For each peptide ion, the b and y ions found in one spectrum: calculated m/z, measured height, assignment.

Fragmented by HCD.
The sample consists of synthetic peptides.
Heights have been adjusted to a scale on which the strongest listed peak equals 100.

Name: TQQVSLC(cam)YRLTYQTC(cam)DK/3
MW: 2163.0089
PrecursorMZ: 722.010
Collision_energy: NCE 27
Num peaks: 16
147.113 10 y1
230.114 34 b2
358.172 14 b3
457.241 3 b4
523.218 4 y4
592.790 5 y9++
651.277 2 y5
674.322 5 y10++
754.337 8 y11++
810.879 15 y12++
814.340 2 y6
854.395 59 y13++
903.929 53 y14++
967.959 100 y15++
1009.459 3 b16++
1507.667 2 y11

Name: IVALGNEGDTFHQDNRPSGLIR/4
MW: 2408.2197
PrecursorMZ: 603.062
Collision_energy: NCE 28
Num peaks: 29
175.119 2 y1
213.160 41 b2
284.197 24 b3
397.281 2 b4
399.751 1 y7++
431.565 1 y11+++
454.302 1 b5
456.772 19 y8++
480.588 1 y12+++
514.271 3 y13+++
514.286 3 y9++
571.620 6 y15+++
578.315 5 y10++
614.634 5 y16+++
642.393 1 y6
646.845 7 y11++
652.649 12 y17+++
671.656 83 y18+++
709.351 42 y19+++
720.379 4 y12++
733.030 100 y20+++
766.052 9 y21+++
770.903 9 y13++
828.416 4 y14++
856.927 20 y15++
921.448 7 y16++
978.470 3 y17++
1006.980 16 y18++
1063.522 1 y19++

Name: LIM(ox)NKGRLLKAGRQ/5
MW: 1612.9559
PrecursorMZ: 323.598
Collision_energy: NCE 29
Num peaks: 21
147.076 7 y1
216.122 7 y4++
227.175 2 b2
280.169 7 y5++
303.178 17 y2
333.545 9 y9+++
360.199 55 y3
393.253 6 y7++
414.258 31 y11+++
415.239 13 b7++
431.236 100 y4
463.270 63 y12+++
471.304 2 y8++
471.781 3 b8++
499.815 71 y9++
559.331 26 y5
563.862 45 y10++
620.883 16 y11++
672.415 3 y6
785.499 3 y7
829.471 2 b7

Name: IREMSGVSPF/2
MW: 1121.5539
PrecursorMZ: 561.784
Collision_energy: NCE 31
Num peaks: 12
166.086 3 y1
263.139 100 y2
270.192 1 b2
350.171 17 y3
399.235 1 b3
430.718 2 b8++
479.245 3 b9++
530.276 2 b4
617.308 1 b5
674.329 7 b6
773.397 26 b7
860.429 65 b8

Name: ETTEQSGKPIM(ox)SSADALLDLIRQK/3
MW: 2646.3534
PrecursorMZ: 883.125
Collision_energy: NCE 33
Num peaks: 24
147.113 15 y1
231.098 34 b2
329.224 12 y5++
332.145 7 b3
431.272 28 y3
443.279 10 y7++
461.188 8 b4
535.340 12 y9++
544.357 14 y4
592.854 11 y10++
657.441 40 y5
772.468 75 y6
789.851 15 b15++
861.395 9 b8
885.552 100 y7
893.990 41 y16++
986.548 16 y18++
998.636 49 y8
1030.064 45 y19++
1069.673 26 y9
1094.094 11 y20++
1184.700 30 y10
1255.737 22 y11
1429.801 11 y13

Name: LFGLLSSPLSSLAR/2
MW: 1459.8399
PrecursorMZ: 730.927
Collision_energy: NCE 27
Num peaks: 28
175.119 2 y1
246.156 2 y2
261.160 16 b2
318.181 45 b3
359.240 1 y3
372.224 1 y7++
415.740 1 y8++
431.265 32 b4
446.272 3 y4
459.256 1 y9++
515.798 2 y10++
533.304 3 y5
544.349 14 b5
572.340 1 y11++
600.851 2 y12++
631.381 3 b6
646.388 1 y6
674.385 4 y13++
718.413 3 b7
743.441 53 y7
815.466 1 b8
830.473 39 y8
917.505 100 y9
928.550 1 b9
1030.589 60 y10
1143.673 4 y11
1200.695 26 y12
1347.763 1 y13

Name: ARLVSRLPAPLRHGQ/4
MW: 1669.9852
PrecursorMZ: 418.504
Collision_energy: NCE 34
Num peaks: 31
147.076 21 y1
204.098 10 y2
228.146 7 b2
228.482 2 b6+++
264.169 1 b5++
266.177 3 b7+++
298.527 1 b8+++
341.157 9 y3
341.230 6 b3
342.219 95 b6++
354.201 15 y6++
389.720 1 y7++
398.761 86 b7++
438.246 3 y8++
440.298 9 b4
444.286 49 b12+++
447.288 8 b8++
482.806 100 b9++
489.972 20 b13+++
497.258 21 y4
508.979 28 b14+++
527.330 4 b5
531.333 2 b10++
587.875 14 b11++
610.342 17 y5
616.355 2 y11++
665.925 16 b12++
683.431 1 b6
707.395 25 y6
778.432 3 y7
875.485 1 y8